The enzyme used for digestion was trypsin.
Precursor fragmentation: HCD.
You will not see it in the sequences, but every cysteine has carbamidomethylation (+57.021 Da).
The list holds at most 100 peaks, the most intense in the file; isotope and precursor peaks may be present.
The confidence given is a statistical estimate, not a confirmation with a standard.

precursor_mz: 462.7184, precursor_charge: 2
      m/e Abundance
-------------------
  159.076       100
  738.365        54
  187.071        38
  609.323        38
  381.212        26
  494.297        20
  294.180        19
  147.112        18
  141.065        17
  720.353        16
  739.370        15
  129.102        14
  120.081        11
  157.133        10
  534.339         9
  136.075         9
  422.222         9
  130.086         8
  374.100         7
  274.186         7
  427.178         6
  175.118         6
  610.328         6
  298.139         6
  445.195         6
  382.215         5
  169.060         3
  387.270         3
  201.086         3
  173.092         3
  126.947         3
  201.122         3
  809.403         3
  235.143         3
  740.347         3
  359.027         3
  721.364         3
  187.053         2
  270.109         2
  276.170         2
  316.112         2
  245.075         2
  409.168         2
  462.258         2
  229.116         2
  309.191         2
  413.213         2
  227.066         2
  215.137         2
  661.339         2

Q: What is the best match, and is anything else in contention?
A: DAEDLSFK
Chance of being right: 99%

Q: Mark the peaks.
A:
120.081  imm F
129.102  y1-H2O
130.086  y1-NH3
147.112  y1
159.076  a2
169.060  b2-H2O
173.092  AE-CO internal
187.071  b2
201.086  AE internal
201.122  LS internal
227.066  ED-H2O internal
229.116  DL internal
245.075  ED internal
276.170  y2-H2O
294.180  y2
316.112  b3
381.212  y3
382.215  y3 isotope
494.297  y4
609.323  y5
610.328  y5 isotope
720.353  y6-H2O
738.365  y6
739.370  y6 isotope
809.403  y7

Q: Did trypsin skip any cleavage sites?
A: Missed cleavages: none.